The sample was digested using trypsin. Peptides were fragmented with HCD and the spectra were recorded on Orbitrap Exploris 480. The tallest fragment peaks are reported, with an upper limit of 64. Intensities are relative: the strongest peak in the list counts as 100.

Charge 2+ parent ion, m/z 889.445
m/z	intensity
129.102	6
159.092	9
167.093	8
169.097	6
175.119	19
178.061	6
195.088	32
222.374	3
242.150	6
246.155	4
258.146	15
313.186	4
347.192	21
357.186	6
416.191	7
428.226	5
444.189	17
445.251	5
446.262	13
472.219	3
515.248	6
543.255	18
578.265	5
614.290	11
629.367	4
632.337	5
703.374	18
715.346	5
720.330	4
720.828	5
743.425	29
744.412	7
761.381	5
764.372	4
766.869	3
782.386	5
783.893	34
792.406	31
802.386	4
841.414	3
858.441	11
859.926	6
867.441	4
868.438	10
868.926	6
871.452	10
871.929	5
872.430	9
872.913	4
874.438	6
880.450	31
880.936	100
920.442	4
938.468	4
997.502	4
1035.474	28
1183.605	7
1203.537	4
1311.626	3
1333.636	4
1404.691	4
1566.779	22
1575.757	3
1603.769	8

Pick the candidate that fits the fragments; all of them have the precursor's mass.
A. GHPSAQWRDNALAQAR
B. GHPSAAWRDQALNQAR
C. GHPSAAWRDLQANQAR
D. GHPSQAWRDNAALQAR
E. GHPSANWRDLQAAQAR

A, that is, GHPSAQWRDNALAQAR. The matched b and y ions number 16 for A, 8 for B, 8 for C, 14 for D and 10 for E.

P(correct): 99%
Fragment annotation: 159.092 (W immonium); 167.093 (a(2)); 175.119 (y(1)); 195.088 (b(2)); 246.155 (y(2)); 313.186 (internal LAQ); 357.186 (y(3)-NH3); 428.226 (y(4)-NH3); 445.251 (y(4)); 578.265 (b(6)); 629.367 (y(6)); 743.425 (y(7)); 766.869 (b(14)^2); 783.893 (y(14)-NH3^2); 792.406 (y(14)^2); 802.386 (b(15)^2); 841.414 (y(8)-NH3); 858.441 (y(8)); 880.450 (prec-H2O^2); 880.936 (prec-NH3^2); 920.442 (b(8)); 997.502 (y(9)-NH3); 1035.474 (b(9)); 1183.605 (y(10)-NH3); 1203.537 (b(11)-NH3); 1333.636 (b(12)); 1404.691 (b(13)); 1566.779 (y(14)-NH3); 1603.769 (b(15))